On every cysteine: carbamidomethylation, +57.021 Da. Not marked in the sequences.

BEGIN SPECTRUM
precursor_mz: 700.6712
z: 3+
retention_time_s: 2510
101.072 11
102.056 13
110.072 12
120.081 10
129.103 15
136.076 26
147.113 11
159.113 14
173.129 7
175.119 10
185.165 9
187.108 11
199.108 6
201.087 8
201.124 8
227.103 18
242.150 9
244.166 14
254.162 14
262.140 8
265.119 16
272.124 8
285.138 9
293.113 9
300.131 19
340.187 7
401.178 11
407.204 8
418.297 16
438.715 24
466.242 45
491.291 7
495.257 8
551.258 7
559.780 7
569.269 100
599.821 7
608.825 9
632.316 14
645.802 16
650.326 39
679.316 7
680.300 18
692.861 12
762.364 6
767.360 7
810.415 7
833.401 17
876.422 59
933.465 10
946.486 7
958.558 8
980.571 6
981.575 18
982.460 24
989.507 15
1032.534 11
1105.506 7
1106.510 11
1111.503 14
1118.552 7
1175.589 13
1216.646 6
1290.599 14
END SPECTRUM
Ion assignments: 300.13 -> y(3) +HGS; 401.18 -> y(4) +T; 569.27 -> y(6) +PA; 285.14 -> y(6)^2; 810.42 -> y(8) +LQ; 982.46 -> y(10) +GD; 1111.50 -> y(11) +E; 254.16 -> b(2) +PR; 466.24 -> b(4) +PD; 650.33 -> b(6) +PS; 876.42 -> b(8) +PE; 438.72 -> b(8)^2; 989.51 -> b(9) +I; 495.26 -> b(9)^2; 1118.55 -> b(10) +E; 559.78 -> b(10)^2; 1290.60 -> b(12) +GD; 645.80 -> b(12)^2; 551.26 -> y(6)-H2O; 679.32 -> y(7)-H2O; 680.30 -> y(7)-NH3; 632.32 -> b(6)-H2O; 199.11 -> PE-CO internal; 227.10 -> PE internal; 242.15 -> LQ internal; 340.19 -> PEI internal; 407.20 -> PATH internal; 101.07 -> Imm-Q; 102.06 -> Imm-E; 110.07 -> Imm-H
Leading candidate: PRPDPSPEIEGDLQPATHGS
Assignment confidence: very high, 99%
Other possibilities: none
Elemental formula: C89H138N26O33; Intensity explained: 61%; Cleavages seen: 10 of 19; Taxon: Homo sapiens

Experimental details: Sample: Homo sapiens. Experimental condition: material: kidney tissue; method: LC-MS/MS, Q Exactive HF. Fragmentation | HCD.